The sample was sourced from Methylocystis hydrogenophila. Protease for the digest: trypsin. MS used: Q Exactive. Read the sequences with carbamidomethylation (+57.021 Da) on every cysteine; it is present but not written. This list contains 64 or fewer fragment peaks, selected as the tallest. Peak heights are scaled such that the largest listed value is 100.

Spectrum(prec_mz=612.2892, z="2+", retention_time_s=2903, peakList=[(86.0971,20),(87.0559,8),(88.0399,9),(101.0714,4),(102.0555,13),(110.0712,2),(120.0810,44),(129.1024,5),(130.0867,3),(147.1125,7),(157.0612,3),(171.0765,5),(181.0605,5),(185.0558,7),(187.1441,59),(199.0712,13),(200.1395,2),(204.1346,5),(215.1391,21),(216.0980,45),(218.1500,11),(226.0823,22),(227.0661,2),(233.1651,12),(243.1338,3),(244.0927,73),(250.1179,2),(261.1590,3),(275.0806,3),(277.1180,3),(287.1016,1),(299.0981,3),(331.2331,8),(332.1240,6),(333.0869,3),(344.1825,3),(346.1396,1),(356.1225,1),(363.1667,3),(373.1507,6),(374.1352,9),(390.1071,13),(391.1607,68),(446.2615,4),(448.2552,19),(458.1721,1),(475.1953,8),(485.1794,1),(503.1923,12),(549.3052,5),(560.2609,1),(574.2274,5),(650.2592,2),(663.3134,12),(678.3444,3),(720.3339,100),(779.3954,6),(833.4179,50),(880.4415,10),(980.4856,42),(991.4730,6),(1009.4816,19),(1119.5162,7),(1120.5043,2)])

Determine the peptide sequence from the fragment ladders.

The precursor is at m/z 612.2892, its charge is 2+, and its neutral mass is 1222.564 Da.

Reading the y ions from the C-terminus, with water plus a proton (19.018) as the start:
y1 147.1125: +128.0947 = K
y2 218.1500: +71.0375 = A
y3 331.2331: +113.0831 = L/I
y4 446.2615: +115.0284 = D
y6 663.3134: +217.0519 = a gap (could be C(+57.02) + G, in either order)
y7 720.3339: +57.0205 = G
y8 833.4179: +113.0840 = L/I
y9 980.4856: +147.0677 = F
From the last y ion to the intact peptide (MH+): 243.09 = a gap (could be D + Q, or E + N, or G + W, in either order)

The b ions, taken from the N-terminus, build up from a proton (1.007):
b2 244.0927: +243.0854 = a gap (could be D + Q, or E + N, or G + W, in either order)
b3 391.1607: +147.0680 = F

That gives <243.0854>FLG<217.0519>DLAK; these steps do not settle the rest. Leu and Ile weigh the same, so both are written L.

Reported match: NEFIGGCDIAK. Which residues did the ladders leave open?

- NE: calculated 243.086, observed 243.0854
- GC[Carbamidomethyl]: calculated 217.052, observed 217.0519
The whole peptide comes to 1222.565 Da, against 1222.564 measured.

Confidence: confident
Marked peaks: y7 at 720.3339 | b2 at 244.0927 | b3 at 391.1607 | y8 at 833.4179 | a2 at 216.0980 | F immonium at 120.0810 | y9 at 980.4856 | b2-H2O at 226.0823 | L/I immonium at 86.0971 | E immonium at 102.0555 | int(GGCD) at 390.1071 | int(FI-CO) at 233.1651 | y6 at 663.3134 | y2 at 218.1500 | D immonium at 88.0399 | b3-NH3 at 374.1352 | a1 at 87.0559 | y3 at 331.2331 | y1 at 147.1125 | b3-H2O at 373.1507 | y1-H2O at 129.1024 | y4 at 446.2615 | y1-NH3 at 130.0867 | int(EF) at 277.1180 | a3 at 363.1667 | int(FI) at 261.1590 | int(GGC) at 275.0806 | int(GCD) at 333.0869 | b2-NH3 at 227.0661 | y2-H2O at 200.1395
Likely co-fragmented peptide: TLETTETPFGK/2 at m/z 612.31, with y2 at 204.1346 | b2 at 215.1391 | b3 at 344.1825 | y4 at 448.2552 | y5 at 549.3052 | y6 at 678.3444 | y7 at 779.3954 | y8 at 880.4415 | y9 at 1009.4816